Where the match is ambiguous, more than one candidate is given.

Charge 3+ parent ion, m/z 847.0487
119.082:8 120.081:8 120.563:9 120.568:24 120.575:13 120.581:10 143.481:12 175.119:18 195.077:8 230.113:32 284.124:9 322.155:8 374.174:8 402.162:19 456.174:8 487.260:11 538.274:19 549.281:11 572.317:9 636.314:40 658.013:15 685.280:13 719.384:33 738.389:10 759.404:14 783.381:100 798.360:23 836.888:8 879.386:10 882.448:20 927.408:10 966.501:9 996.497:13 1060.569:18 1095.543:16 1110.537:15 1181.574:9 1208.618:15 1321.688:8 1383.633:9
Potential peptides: {"TQD[+57.0215]PDAIEGTASDANNVFSNLM[+15.9949]R": 0.70, "[+57.0215]-TQDPDAIEGTASDANNVFSNLM[+15.9949]R": 0.20, "anything else": 0.10}
Organism: Caenorhabditis elegans; Observed mass: 2538.124 Da
Labelled peaks (best match):
ion	m/z
y1	175.119
y2	322.155
y4	549.281
y5	636.314
y6	783.381
y7	882.448
y8	996.497
y9	1110.537
y10	1181.574
y12	1383.633
b2	230.113
b3	402.162
b6	685.280
b7	798.360
b8	927.408
y5-64	572.317
y6-64	719.384
internal PDA	284.124
internal D[+57.0215]PDA	456.174
F immonium	120.081

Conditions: Species: Caenorhabditis elegans. The sample: treatment: BS3 cross-linking; dose: 0.5 mM BS3; extract: in-gel trypsin digest of cross-linked bands. The proteins had been digested by trypsin. What were the spectra measured on? Orbitrap Ascend.